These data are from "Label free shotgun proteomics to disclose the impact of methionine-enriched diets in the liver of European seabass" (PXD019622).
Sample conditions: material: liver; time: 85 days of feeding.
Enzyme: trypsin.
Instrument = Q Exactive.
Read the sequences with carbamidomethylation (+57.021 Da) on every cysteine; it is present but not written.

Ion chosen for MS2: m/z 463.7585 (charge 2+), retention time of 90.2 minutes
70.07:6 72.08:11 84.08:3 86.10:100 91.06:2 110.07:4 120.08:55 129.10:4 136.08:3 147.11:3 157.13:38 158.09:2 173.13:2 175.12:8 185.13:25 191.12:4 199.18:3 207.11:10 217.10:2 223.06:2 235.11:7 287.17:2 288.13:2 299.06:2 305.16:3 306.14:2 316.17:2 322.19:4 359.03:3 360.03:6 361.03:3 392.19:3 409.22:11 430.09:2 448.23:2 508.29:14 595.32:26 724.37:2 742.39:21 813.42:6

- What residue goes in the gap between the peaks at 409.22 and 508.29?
  The distance between the peaks is 99.07, which fits the residue mass of valine (V), 99.07.

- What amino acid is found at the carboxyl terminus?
  The residue is arginine (R).

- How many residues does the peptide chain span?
  8 amino acid residues.

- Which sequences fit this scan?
  LAFSVSFR (0.99)

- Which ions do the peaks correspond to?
  imm(V) 72.08 | imm(L/I) 86.10 | imm(F) 120.08 | a2 157.13 | y1-NH3 158.09 | y1 175.12 | b2 185.13 | internal FS-CO 207.11 | internal FS-H2O 217.10 | internal FS 235.11 | internal AFS-H2O 288.13 | y2-NH3 305.16 | internal AFS 306.14 | y2 322.19 | y3-NH3 392.19 | y3 409.22 | y4 508.29 | y5 595.32 | y6-H2O 724.37 | y6 742.39 | y7 813.42